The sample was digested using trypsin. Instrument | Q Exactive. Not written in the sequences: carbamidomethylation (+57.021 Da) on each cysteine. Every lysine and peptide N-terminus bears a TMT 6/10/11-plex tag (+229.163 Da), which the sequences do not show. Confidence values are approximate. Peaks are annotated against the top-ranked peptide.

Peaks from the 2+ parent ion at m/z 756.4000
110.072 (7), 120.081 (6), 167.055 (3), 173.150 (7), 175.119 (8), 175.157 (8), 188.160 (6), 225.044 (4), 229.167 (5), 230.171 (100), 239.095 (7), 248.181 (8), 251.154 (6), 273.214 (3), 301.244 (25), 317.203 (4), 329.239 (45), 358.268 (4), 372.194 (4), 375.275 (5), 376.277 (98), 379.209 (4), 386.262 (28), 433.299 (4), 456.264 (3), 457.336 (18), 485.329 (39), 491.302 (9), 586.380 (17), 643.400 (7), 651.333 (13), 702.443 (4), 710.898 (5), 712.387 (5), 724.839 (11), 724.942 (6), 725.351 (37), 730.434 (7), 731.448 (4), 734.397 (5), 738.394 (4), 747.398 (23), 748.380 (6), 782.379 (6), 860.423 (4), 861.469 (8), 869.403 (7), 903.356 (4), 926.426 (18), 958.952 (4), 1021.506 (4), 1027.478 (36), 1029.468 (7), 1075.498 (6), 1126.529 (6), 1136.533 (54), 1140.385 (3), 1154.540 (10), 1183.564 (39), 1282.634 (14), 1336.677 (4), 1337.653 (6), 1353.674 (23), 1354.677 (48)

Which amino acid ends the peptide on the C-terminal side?
K, that is, lysine.

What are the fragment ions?
y1 +K 376.28
y2 +D 491.30
y3 +C 651.33
y4 +M 782.38
y5 +S 869.40
y6 +G 926.43
y7 +T 1027.48
y8 +V 1126.53
y9 +G 1183.56
b1 +V 329.24
b2 +G 386.26
b3 +V 485.33
b4 +T 586.38
b5 +G 643.40
b6 +S 730.43
b7 +M 861.47
b8 +C 1021.51
b9 +D 1136.53
a1 301.24
a2 358.27
a3 457.34
p-H2O^2 747.40
tag ion 230.17

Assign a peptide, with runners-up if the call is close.
VGVTGSMCDK, 99%